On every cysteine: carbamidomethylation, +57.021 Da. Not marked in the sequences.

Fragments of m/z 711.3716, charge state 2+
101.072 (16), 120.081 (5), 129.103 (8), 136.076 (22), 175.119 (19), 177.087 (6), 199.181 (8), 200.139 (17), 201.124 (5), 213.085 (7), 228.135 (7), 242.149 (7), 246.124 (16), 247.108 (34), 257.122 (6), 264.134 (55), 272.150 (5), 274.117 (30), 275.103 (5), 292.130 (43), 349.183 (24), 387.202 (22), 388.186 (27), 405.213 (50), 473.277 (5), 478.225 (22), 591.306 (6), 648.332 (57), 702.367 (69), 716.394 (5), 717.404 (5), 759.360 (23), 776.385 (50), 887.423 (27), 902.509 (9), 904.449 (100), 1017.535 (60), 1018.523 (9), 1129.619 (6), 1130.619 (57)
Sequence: QYLIQQGIESSR
P(correct): 99%
Modified residues: none | Molecular formula: C61H100N18O21 | Theoretical neutral mass: 1420.7310 Da | Precursor mass error: -1.7 ppm | Share of listed intensity explained: 83% | Backbone bonds with an ion: 9 of 11 | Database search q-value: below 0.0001 | From protein: OmpA domain protein (MXAN_6246, Q1CYZ8) | Position in protein: 491-502 | Organism: Myxococcus xanthus | Measured neutral mass: 1420.729 Da
Labelled peaks: y(1) = 175.119; y(3) = 349.183; y(4) = 478.225; y(5) = 591.306; y(6) = 648.332; y(7) = 776.385; y(8) = 904.449; y(9) = 1017.535; y(10) = 1130.619; b(2) = 292.130; b(3) = 405.213; y(7)-NH3 = 759.360; y(8)-NH3 = 887.423; b(2)-H2O = 274.117; b(2)-NH3 = 275.103; b(3)-H2O = 387.202; b(3)-NH3 = 388.186; a(1) = 101.072; a(2) = 264.134; precursor-H2O^2 = 702.367; internal-IQ = 242.149; imm(Y) = 136.076

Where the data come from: Material from Myxococcus xanthus DK 1622 was analysed. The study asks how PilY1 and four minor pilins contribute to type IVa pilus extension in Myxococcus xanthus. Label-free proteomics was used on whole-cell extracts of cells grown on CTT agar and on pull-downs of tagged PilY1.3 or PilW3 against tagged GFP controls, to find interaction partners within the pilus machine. Sample conditions: strain: DK1622 derivative. Digested with trypsin. Instrument of acquisition: Q Exactive.